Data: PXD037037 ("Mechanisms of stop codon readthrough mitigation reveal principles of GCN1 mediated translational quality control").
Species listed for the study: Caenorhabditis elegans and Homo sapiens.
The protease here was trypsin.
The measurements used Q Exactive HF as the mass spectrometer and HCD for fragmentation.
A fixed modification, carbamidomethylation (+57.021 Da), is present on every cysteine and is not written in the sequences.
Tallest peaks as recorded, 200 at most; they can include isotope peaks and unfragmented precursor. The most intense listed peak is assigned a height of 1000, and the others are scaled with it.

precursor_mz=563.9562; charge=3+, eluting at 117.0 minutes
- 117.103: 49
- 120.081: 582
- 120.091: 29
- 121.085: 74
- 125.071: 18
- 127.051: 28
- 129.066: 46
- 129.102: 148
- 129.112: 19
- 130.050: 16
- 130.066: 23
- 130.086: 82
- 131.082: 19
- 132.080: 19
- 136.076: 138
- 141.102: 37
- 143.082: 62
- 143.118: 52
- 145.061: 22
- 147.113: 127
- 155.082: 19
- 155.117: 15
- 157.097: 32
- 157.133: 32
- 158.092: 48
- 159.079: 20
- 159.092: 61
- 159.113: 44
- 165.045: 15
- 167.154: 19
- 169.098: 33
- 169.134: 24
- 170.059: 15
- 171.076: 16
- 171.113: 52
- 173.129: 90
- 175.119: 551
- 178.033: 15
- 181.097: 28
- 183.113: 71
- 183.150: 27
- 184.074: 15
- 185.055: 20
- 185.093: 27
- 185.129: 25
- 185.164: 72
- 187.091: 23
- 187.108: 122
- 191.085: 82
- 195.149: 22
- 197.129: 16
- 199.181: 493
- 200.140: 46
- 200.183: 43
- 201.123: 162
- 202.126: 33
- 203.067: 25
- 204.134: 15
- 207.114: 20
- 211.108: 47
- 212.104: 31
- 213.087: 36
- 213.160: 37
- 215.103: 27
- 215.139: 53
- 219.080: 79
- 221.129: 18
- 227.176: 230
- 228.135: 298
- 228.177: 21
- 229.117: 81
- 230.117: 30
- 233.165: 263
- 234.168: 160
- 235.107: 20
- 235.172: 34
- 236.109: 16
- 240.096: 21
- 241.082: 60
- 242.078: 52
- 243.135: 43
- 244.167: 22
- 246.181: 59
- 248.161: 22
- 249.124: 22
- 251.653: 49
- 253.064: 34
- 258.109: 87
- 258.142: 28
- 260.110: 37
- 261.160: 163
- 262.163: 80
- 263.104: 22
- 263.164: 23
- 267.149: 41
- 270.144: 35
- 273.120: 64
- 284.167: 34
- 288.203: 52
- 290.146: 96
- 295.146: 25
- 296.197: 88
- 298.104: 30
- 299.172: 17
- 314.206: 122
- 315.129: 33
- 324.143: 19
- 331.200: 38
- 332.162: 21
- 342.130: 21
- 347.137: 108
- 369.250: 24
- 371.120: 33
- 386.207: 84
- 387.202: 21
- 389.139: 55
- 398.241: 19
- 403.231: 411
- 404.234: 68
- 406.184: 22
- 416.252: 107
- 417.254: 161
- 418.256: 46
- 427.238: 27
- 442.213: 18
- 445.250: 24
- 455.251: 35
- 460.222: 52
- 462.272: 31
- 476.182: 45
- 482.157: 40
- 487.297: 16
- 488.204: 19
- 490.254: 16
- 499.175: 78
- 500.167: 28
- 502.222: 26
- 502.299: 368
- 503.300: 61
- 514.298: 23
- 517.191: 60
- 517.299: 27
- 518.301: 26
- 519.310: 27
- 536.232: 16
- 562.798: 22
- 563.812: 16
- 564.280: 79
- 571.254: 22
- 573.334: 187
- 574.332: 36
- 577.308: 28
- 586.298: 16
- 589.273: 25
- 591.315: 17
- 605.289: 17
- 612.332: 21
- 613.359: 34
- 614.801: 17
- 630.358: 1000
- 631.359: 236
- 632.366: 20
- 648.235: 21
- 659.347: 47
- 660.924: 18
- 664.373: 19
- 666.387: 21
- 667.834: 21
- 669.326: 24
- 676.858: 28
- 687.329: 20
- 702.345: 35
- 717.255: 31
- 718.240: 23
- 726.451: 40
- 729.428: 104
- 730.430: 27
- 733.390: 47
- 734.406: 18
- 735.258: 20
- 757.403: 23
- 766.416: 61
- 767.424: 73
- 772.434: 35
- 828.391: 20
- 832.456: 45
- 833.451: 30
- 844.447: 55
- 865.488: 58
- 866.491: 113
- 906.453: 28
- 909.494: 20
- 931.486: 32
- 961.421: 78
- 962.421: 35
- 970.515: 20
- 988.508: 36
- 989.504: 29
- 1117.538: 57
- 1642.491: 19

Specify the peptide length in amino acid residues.
Number of residues: 16.

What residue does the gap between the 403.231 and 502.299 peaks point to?
It works out to 99.068, which fits valine (V) (residue mass 99.068).

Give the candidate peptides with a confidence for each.
1. IISMQEGSDVGAVLDR: confident

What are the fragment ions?
int. GS-H2O = 127.051 | int. GA = 129.066 | int. VG-CO = 129.102 | immonium R = 129.112 | int. AV-CO = 143.118 | int. GS = 145.061 | int. VG = 157.097 | y1-NH3 = 158.092 | int. AV = 171.113 | int. IS-CO = 173.129 | y1 = 175.119 | int. IS-H2O = 183.113 | int. SD-H2O = 185.055 | int. VL-CO = 185.164 | int. DV-CO = 187.108 | int. SM-CO = 191.085 | a2 = 199.181 | a2 13C = 200.183 | int. IS = 201.123 | int. IS 13C = 202.126 | int. SD = 203.067 | int. VL = 213.160 | int. DV = 215.103 | int. SM = 219.080 | b2 = 227.176 | int. VGA = 228.135 | b2 13C = 228.177 | int. LD = 229.117 | y4²⁺ = 251.653 | int. QE = 258.109 | y2-NH3 = 273.120 | y2 = 290.146 | b3-H2O = 296.197 | b3 = 314.206 | int. QEG = 315.129 | int. ISM = 332.162 | int. SMQ = 347.137 | y3-NH3 = 386.207 | y3 = 403.231 | y3 13C = 404.234 | a4 = 417.254 | a4 13C = 418.256 | b4-H2O = 427.238 | b4 = 445.250 | int. ISMQ = 460.222 | int. SMQE = 476.182 | y4 = 502.299 | y4 13C = 503.300 | y5 = 573.334 | y12-NH3²⁺ = 614.801 | y6 = 630.358 | y6 13C = 631.359 | y6 13C2 = 632.366 | b6 = 702.345 | y7 = 729.428 | y7 13C = 730.430 | b8-H2O = 828.391 | y8 = 844.447 | y9 = 931.486 | y10 = 988.508 | y10 13C = 989.504
Probably mixed in: LILEVSQHLGDNVVR (3+), giving y4 = 487.297 | y6 = 659.347 | y7 = 772.434 | y8 = 909.494